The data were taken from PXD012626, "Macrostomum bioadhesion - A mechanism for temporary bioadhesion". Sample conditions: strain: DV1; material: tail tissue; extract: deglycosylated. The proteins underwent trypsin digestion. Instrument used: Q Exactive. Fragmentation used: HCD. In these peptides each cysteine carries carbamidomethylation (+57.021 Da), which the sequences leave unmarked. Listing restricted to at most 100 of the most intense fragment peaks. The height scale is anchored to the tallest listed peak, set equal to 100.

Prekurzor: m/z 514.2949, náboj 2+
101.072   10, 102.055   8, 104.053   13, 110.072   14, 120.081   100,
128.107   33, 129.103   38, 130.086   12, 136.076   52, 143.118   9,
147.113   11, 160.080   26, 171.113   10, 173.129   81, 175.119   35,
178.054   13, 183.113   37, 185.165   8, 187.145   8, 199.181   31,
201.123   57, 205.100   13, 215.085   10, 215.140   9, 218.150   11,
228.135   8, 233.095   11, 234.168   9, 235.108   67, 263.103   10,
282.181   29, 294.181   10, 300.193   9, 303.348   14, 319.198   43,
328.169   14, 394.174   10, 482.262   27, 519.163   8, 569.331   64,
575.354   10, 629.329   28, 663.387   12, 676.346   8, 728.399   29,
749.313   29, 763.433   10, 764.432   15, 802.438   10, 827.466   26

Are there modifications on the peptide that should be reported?
No, none to report.

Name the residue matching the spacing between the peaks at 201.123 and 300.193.
Between the peaks lies a gap of 99.070, matching valine (V), for which the residue mass is 99.068.

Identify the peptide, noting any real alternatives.
VTVVFYTAK
Confidence: confident

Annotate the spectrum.
120.081 = immonium F; 173.129 = a2; 201.123 = b2; 136.076 = immonium Y; 319.198 = y3; 129.103 = y1-H2O; 183.113 = b2-H2O; 728.399 = y6; 282.181 = b3-H2O; 629.329 = y5; 482.262 = y4; 827.466 = y7; 130.086 = y1-NH3; 147.113 = y1; 218.150 = y2; 300.193 = b3

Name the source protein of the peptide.
protein-glutamine gamma-glutamyltransferase (A0A1I8IV24), residues 494 to 502 (shared; other genes: 6).